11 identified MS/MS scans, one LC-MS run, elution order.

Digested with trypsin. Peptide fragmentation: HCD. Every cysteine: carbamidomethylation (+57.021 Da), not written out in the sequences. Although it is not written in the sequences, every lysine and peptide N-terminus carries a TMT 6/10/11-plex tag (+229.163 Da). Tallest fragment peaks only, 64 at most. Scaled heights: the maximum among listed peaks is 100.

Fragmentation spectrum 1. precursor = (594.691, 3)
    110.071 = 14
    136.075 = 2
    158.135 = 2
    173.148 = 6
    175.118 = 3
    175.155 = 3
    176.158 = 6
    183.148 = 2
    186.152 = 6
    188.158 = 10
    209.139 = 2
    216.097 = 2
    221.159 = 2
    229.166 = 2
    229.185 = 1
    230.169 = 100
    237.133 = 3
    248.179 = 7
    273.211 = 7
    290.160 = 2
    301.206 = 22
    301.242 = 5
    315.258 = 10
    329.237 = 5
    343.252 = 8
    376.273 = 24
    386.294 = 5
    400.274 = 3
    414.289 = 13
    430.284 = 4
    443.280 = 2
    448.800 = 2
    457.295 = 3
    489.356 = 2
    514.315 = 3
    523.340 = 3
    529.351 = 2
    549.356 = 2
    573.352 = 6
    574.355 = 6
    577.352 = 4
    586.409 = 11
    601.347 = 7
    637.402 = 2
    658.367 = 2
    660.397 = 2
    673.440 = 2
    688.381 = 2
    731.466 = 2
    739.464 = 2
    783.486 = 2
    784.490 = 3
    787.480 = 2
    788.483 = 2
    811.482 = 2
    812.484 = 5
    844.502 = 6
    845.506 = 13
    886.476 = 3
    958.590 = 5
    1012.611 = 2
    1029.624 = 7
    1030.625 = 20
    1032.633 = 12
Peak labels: {"136.075": "immonium Y", "230.169": "intact tag", "301.242": "a1", "329.237": "b1", "376.273": "y1", "443.280": "b2", "448.800": "y3^2+", "658.367": "b4", "886.476": "b6"}
Candidate peptides: {"VNTNLDYKK": 0.90}
Observed mass: 1781.051 Da
Probable co-eluting peptide: IGGGSPIK (2+), giving b2 400.274, b3 457.295, y2 489.356, b4 514.315, y3 586.409, b5 601.347, y4 673.440, y6 787.480, b7 811.482, y7 844.502

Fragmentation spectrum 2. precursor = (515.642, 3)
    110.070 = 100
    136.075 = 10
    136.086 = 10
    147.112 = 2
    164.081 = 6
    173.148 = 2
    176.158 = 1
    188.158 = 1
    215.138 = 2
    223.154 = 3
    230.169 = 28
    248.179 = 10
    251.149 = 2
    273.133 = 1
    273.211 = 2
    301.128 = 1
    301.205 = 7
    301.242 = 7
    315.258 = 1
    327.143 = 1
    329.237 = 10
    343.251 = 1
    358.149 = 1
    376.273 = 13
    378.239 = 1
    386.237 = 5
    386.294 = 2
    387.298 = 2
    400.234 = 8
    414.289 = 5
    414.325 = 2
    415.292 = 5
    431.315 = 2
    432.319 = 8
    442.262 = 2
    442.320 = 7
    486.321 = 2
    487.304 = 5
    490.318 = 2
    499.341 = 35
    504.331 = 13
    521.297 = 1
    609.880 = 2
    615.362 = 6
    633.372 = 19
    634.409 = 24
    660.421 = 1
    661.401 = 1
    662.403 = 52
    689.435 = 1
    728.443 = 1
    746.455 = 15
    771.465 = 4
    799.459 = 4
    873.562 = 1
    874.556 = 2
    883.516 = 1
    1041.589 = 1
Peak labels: {"110.070": "immonium H", "136.075": "immonium Y", "223.154": "int(HL-28)", "230.169": "intact tag", "251.149": "int(HL)", "273.133": "int(YH-28)", "301.128": "int(YH)", "301.242": "a1", "329.237": "b1", "358.149": "int(GYH)", "376.273": "y1", "400.234": "b5^2+", "414.325": "a2", "442.262": "y5^2+", "442.320": "b2", "486.321": "y2-18", "487.304": "y2-17", "499.341": "b3", "504.331": "y2", "521.297": "b7^2+", "615.362": "y3-18", "633.372": "y3", "634.409": "a4", "662.403": "b4", "728.443": "y4-18", "746.455": "y4", "771.465": "a5", "799.459": "b5", "883.516": "y5", "1041.589": "b7"}
Candidate peptides: {"VIGYHLEQK": 0.99}
Observed mass: 1543.904 Da

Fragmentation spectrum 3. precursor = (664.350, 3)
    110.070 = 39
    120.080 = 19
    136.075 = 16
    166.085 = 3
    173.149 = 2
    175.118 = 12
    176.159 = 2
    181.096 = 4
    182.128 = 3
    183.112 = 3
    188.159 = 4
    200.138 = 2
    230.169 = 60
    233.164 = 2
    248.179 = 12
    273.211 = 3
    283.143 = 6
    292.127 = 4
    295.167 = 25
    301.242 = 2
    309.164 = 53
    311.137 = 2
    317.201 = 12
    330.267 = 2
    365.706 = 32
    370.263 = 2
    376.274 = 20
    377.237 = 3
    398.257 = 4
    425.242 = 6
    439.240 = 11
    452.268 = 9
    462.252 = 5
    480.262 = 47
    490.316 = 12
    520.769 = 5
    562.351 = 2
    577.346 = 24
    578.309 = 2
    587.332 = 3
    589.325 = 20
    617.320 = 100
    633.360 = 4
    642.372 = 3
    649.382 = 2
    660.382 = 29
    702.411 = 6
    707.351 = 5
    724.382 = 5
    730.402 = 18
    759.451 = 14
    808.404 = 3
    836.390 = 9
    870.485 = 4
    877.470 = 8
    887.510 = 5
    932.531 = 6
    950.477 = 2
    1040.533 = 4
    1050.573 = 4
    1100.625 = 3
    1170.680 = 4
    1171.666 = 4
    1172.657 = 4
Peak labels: {"110.070": "immonium H", "120.080": "immonium F", "136.075": "immonium Y", "230.169": "intact tag", "283.143": "int(FY-28)", "292.127": "int(YQ)", "309.164": "b3^2+", "311.137": "int(FY)", "317.201": "b1", "365.706": "b4^2+", "376.274": "y1", "439.240": "b5^2+", "452.268": "a2", "462.252": "b2-18", "480.262": "b2", "490.316": "y2", "520.769": "b6^2+", "577.346": "y3", "589.325": "a3", "617.320": "b3", "660.382": "y4-64", "702.411": "a4", "707.351": "y4-17", "724.382": "y4", "730.402": "b4", "759.451": "y5-64", "877.470": "b5", "887.510": "y6-64", "1040.533": "b6", "1050.573": "y7-64"}
Candidate peptides: {"SYHIFYQVM(ox)SNK": 0.99}
Observed mass: 1990.028 Da

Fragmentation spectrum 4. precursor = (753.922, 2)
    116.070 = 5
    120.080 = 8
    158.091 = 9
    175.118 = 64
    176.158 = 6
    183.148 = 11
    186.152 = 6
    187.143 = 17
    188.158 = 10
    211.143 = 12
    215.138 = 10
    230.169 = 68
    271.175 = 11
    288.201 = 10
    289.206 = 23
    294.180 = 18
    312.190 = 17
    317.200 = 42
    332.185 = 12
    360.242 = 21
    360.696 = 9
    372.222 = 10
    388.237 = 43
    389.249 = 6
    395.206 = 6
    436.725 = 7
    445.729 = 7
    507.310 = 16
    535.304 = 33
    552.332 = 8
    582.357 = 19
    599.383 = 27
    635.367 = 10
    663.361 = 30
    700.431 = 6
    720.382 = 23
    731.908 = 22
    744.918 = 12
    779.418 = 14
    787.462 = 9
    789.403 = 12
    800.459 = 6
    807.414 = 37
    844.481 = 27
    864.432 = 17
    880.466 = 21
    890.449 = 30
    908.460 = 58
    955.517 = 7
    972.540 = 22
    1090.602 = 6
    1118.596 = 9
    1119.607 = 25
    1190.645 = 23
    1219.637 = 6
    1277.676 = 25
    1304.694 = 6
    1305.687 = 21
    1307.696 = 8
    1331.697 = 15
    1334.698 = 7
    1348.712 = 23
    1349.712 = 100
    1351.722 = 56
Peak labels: {"120.080": "immonium F", "158.091": "y1-17", "175.118": "y1", "183.148": "int(PL-28)", "187.143": "int(LT-28)", "211.143": "int(PL)", "215.138": "int(LT)", "230.169": "intact tag", "271.175": "y2-17", "288.201": "y2", "289.206": "a1", "294.180": "int(TPL-18)", "312.190": "int(TPL)", "317.200": "b1", "360.242": "a2", "372.222": "y3-17", "388.237": "b2", "389.249": "y3", "507.310": "a3", "535.304": "b3", "582.357": "y5-17", "599.383": "y5", "635.367": "a4", "663.361": "b4", "700.431": "y6", "720.382": "b5", "744.918": "precursor-18^2+", "779.418": "a6", "787.462": "y7", "789.403": "b6-18", "807.414": "b6", "844.481": "y8", "880.466": "a7", "890.449": "b7-18", "908.460": "b7", "955.517": "y9-17", "972.540": "y9", "1090.602": "a9", "1118.596": "b9", "1119.607": "y10", "1190.645": "y11", "1219.637": "b10"}
Candidate peptides: {"SAFQGSTPLTIR": 0.99}
Observed mass: 1505.829 Da

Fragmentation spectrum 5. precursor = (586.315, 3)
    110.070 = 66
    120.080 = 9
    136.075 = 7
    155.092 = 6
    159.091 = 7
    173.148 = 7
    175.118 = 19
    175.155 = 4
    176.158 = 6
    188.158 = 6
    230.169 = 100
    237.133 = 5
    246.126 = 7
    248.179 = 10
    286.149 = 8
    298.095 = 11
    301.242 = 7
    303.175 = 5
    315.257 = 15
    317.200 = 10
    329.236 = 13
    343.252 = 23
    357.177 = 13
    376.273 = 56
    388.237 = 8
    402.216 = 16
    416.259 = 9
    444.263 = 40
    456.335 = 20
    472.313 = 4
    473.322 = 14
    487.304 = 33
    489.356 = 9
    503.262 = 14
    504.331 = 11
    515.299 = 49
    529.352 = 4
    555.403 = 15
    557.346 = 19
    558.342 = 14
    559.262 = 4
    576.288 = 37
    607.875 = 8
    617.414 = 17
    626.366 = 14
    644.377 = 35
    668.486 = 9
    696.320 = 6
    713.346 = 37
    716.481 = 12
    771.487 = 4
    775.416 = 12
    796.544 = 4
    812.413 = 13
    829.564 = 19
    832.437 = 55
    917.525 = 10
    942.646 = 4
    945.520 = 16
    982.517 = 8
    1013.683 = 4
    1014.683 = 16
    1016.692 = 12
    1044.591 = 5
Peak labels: {"110.070": "immonium H", "175.118": "y1", "230.169": "intact tag", "237.133": "int(VH)", "286.149": "y2-17", "298.095": "int(HC)", "301.242": "a1", "303.175": "y2", "329.236": "b1", "357.177": "y5^2+", "416.259": "y3", "444.263": "b2", "529.352": "a3", "557.346": "b3", "559.262": "y4-17", "576.288": "y4", "626.366": "b4-18", "644.377": "b4", "696.320": "y5-17", "713.346": "y5", "775.416": "b5", "812.413": "y6", "832.437": "b6", "917.525": "a7", "945.520": "b7", "982.517": "y8", "1044.591": "b8"}
Candidate peptides: {"VDISMGLVHCIQR": 0.99}
Observed mass: 1755.923 Da

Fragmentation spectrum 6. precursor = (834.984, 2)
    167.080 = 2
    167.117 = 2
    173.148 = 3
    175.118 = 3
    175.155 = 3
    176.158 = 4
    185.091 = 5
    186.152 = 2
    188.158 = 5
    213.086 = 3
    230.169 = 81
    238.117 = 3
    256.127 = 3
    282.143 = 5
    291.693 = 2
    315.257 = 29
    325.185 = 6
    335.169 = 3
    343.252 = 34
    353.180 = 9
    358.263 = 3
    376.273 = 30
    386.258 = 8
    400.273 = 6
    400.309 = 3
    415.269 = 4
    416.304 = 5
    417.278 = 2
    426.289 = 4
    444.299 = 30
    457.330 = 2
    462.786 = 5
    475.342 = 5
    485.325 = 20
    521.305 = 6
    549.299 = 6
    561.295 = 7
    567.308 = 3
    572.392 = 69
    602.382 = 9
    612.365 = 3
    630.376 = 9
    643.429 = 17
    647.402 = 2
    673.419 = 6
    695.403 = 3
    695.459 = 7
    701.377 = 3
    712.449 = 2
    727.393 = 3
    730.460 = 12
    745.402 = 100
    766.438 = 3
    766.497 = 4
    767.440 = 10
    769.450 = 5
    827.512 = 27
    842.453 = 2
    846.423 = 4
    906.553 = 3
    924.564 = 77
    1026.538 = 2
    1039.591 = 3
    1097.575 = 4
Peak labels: {"167.080": "int(PS-18)", "185.091": "int(PS)", "213.086": "int(DP)", "230.169": "intact tag", "238.117": "int(PSA-18)", "256.127": "int(PSA)", "282.143": "int(PPS)", "315.257": "a1", "343.252": "b1", "353.180": "int(PPSA)", "358.263": "y1-18", "376.273": "y1", "416.304": "a2", "426.289": "b2-18", "444.299": "b2", "457.330": "y2-18", "462.786": "y7^2+", "475.342": "y2", "549.299": "int(PPSAPV)", "572.392": "y3", "602.382": "a3", "612.365": "b3-18", "630.376": "b3", "643.429": "y4", "712.449": "y5-18", "727.393": "b4-18", "730.460": "y5", "745.402": "b4", "827.512": "y6", "842.453": "b5", "906.553": "y7-18", "924.564": "y7", "1026.538": "b7", "1039.591": "y8", "1097.575": "b8"}
Candidate peptides: {"ITWDPPSAPVK": 0.99}
Observed mass: 1667.953 Da

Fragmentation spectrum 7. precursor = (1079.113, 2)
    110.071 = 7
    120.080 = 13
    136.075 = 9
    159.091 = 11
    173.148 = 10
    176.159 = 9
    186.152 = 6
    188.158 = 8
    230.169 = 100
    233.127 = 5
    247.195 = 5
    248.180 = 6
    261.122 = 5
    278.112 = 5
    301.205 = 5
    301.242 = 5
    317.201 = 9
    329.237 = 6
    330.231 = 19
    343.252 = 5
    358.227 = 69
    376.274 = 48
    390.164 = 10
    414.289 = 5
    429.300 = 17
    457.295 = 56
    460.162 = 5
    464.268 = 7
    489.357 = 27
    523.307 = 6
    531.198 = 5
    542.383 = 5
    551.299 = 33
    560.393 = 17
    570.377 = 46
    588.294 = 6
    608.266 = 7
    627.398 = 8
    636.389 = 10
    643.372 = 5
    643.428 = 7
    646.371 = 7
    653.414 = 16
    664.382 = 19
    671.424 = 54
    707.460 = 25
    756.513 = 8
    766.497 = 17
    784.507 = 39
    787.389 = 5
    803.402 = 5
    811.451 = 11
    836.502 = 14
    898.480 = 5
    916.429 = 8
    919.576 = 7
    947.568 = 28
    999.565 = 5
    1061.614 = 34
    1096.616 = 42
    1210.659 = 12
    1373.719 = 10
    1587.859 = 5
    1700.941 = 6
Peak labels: {"120.080": "immonium F", "136.075": "immonium Y", "230.169": "intact tag", "233.127": "int(PY-28)", "261.122": "int(PY)", "278.112": "int(YN)", "330.231": "a1", "358.227": "b1", "376.274": "y1", "390.164": "int(PYE)", "429.300": "a2", "457.295": "b2", "489.357": "y2", "542.383": "a3", "560.393": "y3", "570.377": "b3", "608.266": "int(PYEFA)", "643.428": "a4", "653.414": "b4-18", "671.424": "b4", "707.460": "y4", "756.513": "a5", "766.497": "b5-18", "784.507": "b5", "836.502": "y5", "919.576": "a6", "947.568": "b6", "999.565": "y6", "1061.614": "b7", "1096.616": "y7", "1210.659": "y8", "1373.719": "y9", "1587.859": "y11", "1700.941": "y12"}
Candidate peptides: {"QVLTLYNPYEFALK": 0.99}
Observed mass: 2156.211 Da

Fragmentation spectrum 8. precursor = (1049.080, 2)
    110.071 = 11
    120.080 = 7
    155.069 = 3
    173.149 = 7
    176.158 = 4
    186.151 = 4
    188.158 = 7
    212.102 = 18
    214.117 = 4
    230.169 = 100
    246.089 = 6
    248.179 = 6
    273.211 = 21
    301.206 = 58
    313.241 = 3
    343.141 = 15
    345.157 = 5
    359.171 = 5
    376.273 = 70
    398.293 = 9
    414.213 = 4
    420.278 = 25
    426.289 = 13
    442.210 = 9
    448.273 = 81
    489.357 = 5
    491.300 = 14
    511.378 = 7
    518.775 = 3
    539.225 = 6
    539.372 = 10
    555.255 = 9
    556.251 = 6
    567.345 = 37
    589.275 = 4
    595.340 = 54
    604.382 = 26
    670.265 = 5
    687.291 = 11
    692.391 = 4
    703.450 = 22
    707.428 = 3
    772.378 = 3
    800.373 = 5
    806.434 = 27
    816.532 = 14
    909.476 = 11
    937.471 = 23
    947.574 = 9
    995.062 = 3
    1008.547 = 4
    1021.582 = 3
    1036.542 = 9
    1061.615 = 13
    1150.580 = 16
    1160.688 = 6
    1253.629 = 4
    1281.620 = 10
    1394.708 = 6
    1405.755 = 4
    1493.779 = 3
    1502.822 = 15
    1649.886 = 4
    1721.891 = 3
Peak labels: {"120.080": "immonium F", "212.102": "int(PN)", "214.117": "int(VN)", "230.169": "intact tag", "246.089": "int(NM)", "273.211": "a1", "301.206": "b1", "343.141": "int(PNM)", "345.157": "int(NMV)", "359.171": "int(FPN)", "376.273": "y1", "420.278": "a2", "442.210": "int(PNMV)", "448.273": "b2", "491.300": "y2", "556.251": "int(PNMVN)", "567.345": "a3", "595.340": "b3", "604.382": "y3", "687.291": "int(PNMVNM)", "692.391": "b4", "703.450": "y4", "806.434": "b5", "816.532": "y5", "909.476": "a6", "937.471": "b6", "947.574": "y6", "1008.547": "a7", "1036.542": "b7", "1061.615": "y7", "1150.580": "b8", "1160.688": "y8", "1253.629": "a9", "1281.620": "b9", "1394.708": "b10", "1405.755": "y10", "1493.779": "b11", "1502.822": "y11", "1649.886": "y12", "1721.891": "b13"}
Candidate peptides: {"AFFPNMVNMIVLDK": 0.99}
Observed mass: 2096.145 Da

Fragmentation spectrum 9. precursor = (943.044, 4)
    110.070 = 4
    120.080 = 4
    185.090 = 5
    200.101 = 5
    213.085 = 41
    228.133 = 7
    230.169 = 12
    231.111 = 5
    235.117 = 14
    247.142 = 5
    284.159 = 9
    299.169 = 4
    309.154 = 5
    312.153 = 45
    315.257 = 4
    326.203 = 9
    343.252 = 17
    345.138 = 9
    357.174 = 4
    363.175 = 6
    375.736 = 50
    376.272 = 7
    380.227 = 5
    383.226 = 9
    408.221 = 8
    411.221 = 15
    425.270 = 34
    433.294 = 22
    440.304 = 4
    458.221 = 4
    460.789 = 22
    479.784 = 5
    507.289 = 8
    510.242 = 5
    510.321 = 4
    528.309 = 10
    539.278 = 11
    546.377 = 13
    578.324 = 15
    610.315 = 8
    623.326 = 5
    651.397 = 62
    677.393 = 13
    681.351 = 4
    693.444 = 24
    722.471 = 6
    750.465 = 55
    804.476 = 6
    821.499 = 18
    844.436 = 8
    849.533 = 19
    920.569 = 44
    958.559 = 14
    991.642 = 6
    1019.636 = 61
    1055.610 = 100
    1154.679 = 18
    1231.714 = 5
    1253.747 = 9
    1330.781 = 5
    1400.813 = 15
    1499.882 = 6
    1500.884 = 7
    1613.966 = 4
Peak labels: {"110.070": "immonium H", "120.080": "immonium F", "185.090": "int(PD-28)", "200.101": "int(QA)", "213.085": "int(PD)", "228.133": "int(VQ)", "230.169": "intact tag", "235.117": "int(PH)", "247.142": "int(VF)", "299.169": "int(VQA)", "309.154": "int(PPN)", "312.153": "int(VPD)", "315.257": "a1", "343.252": "b1", "345.138": "int(TGAD)", "357.174": "int(GADI)", "363.175": "int(PHQ)", "376.272": "y1", "408.221": "int(PPNV)", "411.221": "int(VPDV)", "433.294": "y2", "440.304": "b2", "479.784": "y6^2+", "507.289": "int(PPNVV)", "510.242": "int(PHQF)", "528.309": "y7^2+", "539.278": "int(PDVVQ)", "546.377": "y3", "578.324": "int(PPNVVA)", "610.315": "int(PDVVQA)", "623.326": "int(PHQFI)", "651.397": "b4", "693.444": "y4", "722.471": "a5", "750.465": "b5", "804.476": "y5-17", "821.499": "y5", "849.533": "b6", "920.569": "b7", "958.559": "y6", "991.642": "a8", "1019.636": "b8", "1055.610": "y7", "1154.679": "y8", "1231.714": "b10", "1253.747": "y9", "1330.781": "b11", "1400.813": "y10", "1499.882": "y11", "1500.884": "y11 isotope"}
Candidate peptides: {"LPPNVVAVPDVVQAATGADILVFVVPHQFIGK": 0.99}
Observed mass: 3768.147 Da

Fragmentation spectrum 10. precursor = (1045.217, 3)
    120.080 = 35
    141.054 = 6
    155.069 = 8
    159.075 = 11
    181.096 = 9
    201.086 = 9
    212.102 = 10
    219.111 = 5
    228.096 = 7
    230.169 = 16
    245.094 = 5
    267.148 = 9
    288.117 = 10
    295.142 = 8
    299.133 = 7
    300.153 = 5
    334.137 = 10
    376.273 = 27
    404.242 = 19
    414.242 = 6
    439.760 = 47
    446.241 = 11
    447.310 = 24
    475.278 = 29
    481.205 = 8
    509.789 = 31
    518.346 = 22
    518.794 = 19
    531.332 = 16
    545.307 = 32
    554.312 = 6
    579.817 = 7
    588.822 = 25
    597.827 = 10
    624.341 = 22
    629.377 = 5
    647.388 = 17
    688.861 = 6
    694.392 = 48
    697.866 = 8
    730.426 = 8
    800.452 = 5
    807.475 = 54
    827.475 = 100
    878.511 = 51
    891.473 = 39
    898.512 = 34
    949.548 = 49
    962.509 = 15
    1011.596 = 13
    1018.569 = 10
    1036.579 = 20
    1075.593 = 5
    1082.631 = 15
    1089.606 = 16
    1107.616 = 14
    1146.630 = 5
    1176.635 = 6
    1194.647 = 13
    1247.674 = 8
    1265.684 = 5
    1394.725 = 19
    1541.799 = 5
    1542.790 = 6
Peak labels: {"120.080": "immonium F", "159.075": "int(AS)", "201.086": "int(AE)", "219.111": "int(FA)", "230.169": "intact tag", "245.094": "int(PM(ox))", "267.148": "int(FF-28)", "288.117": "int(SAE)", "295.142": "int(FF)", "300.153": "int(ADI)", "334.137": "int(FAD)", "376.273": "y1", "414.242": "y6-64^2+", "446.241": "y6^2+", "447.310": "y2", "481.205": "int(FFAD)", "518.346": "y3", "531.332": "b3", "629.377": "y4-18", "647.388": "y4", "694.392": "b4", "730.426": "y5-64", "807.475": "b5", "827.475": "y6-64", "878.511": "b6", "891.473": "y6", "898.512": "y7-64", "949.548": "b7", "962.509": "y7", "1011.596": "y8-64", "1018.569": "b8-18", "1036.579": "b8", "1075.593": "y8", "1082.631": "y9-64", "1089.606": "b9-18", "1107.616": "b9", "1146.630": "y9", "1176.635": "b10-18", "1194.647": "b10", "1247.674": "b11-18", "1265.684": "b11", "1394.725": "b12", "1541.799": "b13", "1542.790": "b13 isotope"}
Candidate peptides: {"TSLYLAASASAEFFADIALAPM(ox)EAAK": 0.99}
Observed mass: 3132.629 Da

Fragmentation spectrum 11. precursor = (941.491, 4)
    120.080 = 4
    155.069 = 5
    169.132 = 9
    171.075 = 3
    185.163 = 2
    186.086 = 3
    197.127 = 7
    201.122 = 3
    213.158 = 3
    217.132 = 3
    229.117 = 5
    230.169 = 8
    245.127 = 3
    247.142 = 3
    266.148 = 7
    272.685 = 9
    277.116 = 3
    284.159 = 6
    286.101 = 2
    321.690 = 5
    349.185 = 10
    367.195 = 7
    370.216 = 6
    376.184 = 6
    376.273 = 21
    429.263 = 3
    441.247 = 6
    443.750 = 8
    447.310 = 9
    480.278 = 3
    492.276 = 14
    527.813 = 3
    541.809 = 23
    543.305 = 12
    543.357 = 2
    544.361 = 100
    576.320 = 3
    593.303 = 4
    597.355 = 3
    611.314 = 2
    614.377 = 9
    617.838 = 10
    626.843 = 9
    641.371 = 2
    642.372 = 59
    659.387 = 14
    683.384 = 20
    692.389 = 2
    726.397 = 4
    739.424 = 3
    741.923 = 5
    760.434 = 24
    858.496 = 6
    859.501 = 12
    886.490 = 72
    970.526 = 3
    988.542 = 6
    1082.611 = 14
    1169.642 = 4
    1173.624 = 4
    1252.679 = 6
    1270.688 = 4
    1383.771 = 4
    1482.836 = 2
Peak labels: {"120.080": "immonium F", "169.132": "int(VP-28)", "185.163": "int(LV-28)", "186.086": "int(GQ)", "197.127": "int(VP)", "201.122": "int(VT)", "213.158": "int(LV)", "217.132": "int(PF-28)", "229.117": "int(VE)", "230.169": "intact tag", "245.127": "int(PF)", "247.142": "int(FV)", "266.148": "int(PVS-18)", "272.685": "y3^2+", "277.116": "int(EF)", "284.159": "int(PVS)", "376.184": "int(VEF)", "376.273": "y1", "429.263": "b2", "441.247": "int(VPFP)", "447.310": "y2", "543.305": "b3", "544.361": "y3", "597.355": "int(PVSTLV)", "614.377": "a4", "641.371": "y4-18", "642.372": "b4", "659.387": "y4", "739.424": "b5", "760.434": "y5", "858.496": "a6", "859.501": "y6", "886.490": "b6", "970.526": "y7-18", "988.542": "y7", "1082.611": "b8", "1169.642": "b9", "1173.624": "y9", "1252.679": "b10-18", "1270.688": "b10", "1383.771": "b11", "1482.836": "b12"}
Candidate peptides: {"AQNVPFPVSTLVEFVIAATDCTGQEVTDPAK": 0.99}
Observed mass: 3761.935 Da